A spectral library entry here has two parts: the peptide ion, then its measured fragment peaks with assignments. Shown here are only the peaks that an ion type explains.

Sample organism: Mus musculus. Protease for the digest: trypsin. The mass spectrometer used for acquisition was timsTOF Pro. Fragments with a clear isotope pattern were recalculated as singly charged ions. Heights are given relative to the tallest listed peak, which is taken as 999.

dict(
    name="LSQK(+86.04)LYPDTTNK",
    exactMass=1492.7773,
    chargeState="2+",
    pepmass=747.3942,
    peak_mz=[343.197,463.248,543.314,628.398,656.395,675.330,801.453,819.457,838.393,951.479,1165.607,1275.662,1293.670,1380.697,1493.779],
    abundance=[22,17,83,10,99,322,31,115,264,146,87,30,131,61,999],
    ion=["internal QK(+86.04)","y(4)","b(4)","a(5)","b(5)","y(6)","b(6)-H2O","b(6)","y(7)","y(8)","y(9)","y(10)-H2O","y(10)","y(11)","prec"]
)
Estimated confidence: fairly high, 90%

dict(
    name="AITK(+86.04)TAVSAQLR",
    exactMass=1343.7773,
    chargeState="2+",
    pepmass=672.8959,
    peak_mz=[316.187,482.294,487.296,500.310,574.332,601.357,744.437,753.454,771.463,845.483,858.501,1057.604,1059.621,1142.651,1160.666,1344.785],
    abundance=[34,13,30,18,215,97,321,57,63,472,34,11,138,45,348,999],
    ion=["internal TK(+86.04)","b(4)-H2O","y(4)","b(4)","y(5)","b(5)","y(7)","b(7)-H2O","b(7)","y(8)","b(8)","b(10)","y(9)","y(10)-H2O","y(10)","prec"]
)
Estimated confidence: fairly high, 90%